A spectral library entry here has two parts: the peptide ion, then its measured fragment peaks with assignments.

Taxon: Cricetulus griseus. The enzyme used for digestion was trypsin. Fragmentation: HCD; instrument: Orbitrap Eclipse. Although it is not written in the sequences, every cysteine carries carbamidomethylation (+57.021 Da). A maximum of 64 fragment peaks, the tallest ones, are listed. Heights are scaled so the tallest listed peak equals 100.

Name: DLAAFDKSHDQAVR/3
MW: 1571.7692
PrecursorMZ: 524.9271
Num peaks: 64
173.128 9
175.119 16 y1
183.113 6
183.149 4
191.117 3
197.129 4
201.123 100 a2
203.118 4
214.086 18
226.118 5
229.118 35 b2
244.131 4 internal DK
249.159 4
251.120 5
295.111 3
300.156 12 b3
401.536 3
425.214 10 y11+++
431.903 4
448.889 8
470.750 17 y8++
473.284 10 y4
475.233 3
486.589 3 y13+++
492.738 4
515.762 5
528.263 17 y9++
542.281 4
576.271 3
577.275 4
588.310 8 y5
592.794 3 y10-H2O++
595.281 3
601.799 36 y10++
606.258 3
637.316 42 y11++
647.352 3
647.846 4
664.325 5 y12-NH3++
666.318 3
672.835 70 y12++
674.855 3
679.318 3
688.320 3
689.328 4
725.370 13 y6
731.402 3
736.324 3
753.351 16
754.352 23
773.417 6
812.401 21 y7
819.399 4
820.402 5
821.390 4
848.388 3
849.395 5
872.386 4
920.480 4
921.464 4
934.435 4
935.436 4
940.489 5 y8
1055.520 4 y9
Probability: 99%

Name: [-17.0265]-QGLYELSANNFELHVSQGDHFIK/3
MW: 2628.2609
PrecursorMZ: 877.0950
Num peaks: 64
200.103 11
219.149 13
230.077 13
293.113 68 internal YE
307.142 9
406.198 14 internal LYE
407.265 12 y3
417.213 54 a4
442.699 9
445.207 57 b4
478.221 8
544.323 20 y4
549.250 9
574.248 46 b5
575.260 11
755.321 10
761.368 41
796.885 8
800.421 11
801.369 8
826.358 13
835.922 9 y14++
842.378 8
868.403 9
884.411 17 b16-H2O++
892.941 28 y15++
898.919 16
910.780 16
913.437 11
928.458 47 y16++
931.460 34 y8
937.469 8
942.443 10
948.469 21
955.455 9
962.957 11 y17-H2O++
963.467 21 y17-NH3++
971.972 100 y17++
980.160 9
986.186 29
986.467 21
1012.492 12
1019.210 8
1019.514 25 y18-H2O++
1028.517 63 y18++
1029.498 32
1033.028 14
1033.524 49
1034.007 20
1084.038 13 y19-H2O++
1084.531 30 y19-NH3++
1093.034 20 y19++
1093.536 31 y19++ M+1
1097.495 9
1101.509 8
1167.589 23 y10
1183.571 35
1191.584 8
1201.688 8
1206.567 7
1212.541 11
1280.673 13 y11
1325.632 10
1521.716 31
Probability: 99%